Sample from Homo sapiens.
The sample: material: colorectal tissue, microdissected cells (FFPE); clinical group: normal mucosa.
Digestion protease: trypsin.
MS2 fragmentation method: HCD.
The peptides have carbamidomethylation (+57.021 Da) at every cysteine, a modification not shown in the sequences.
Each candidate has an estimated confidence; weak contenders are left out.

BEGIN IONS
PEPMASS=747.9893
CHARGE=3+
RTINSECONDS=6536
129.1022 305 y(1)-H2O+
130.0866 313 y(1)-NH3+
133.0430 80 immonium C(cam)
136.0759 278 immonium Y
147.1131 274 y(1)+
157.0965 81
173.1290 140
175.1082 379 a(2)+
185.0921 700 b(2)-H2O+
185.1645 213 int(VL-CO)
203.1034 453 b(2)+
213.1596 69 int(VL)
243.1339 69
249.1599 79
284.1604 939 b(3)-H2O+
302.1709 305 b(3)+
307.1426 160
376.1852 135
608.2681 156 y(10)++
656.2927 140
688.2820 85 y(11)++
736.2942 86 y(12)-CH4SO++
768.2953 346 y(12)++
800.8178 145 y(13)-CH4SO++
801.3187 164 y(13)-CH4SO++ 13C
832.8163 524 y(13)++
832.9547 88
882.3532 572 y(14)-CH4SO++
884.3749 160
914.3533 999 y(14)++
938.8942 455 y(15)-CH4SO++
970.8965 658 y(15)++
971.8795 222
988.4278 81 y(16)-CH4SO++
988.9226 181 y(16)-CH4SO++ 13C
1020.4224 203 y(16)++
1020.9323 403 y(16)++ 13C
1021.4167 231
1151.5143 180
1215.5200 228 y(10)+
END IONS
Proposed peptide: TTVLYECCPGYMRM(ox)EGMK (confidence 40%) / TTVLYECCPGYM(ox)RMEGMK (confidence 35%) / TTVLYECCPGYMRMEGM(ox)K (confidence 10%)
Source protein: Periostin (POSTN, Q15063)
Position in protein: 73-90
Precursor neutral mass: 2240.946 Da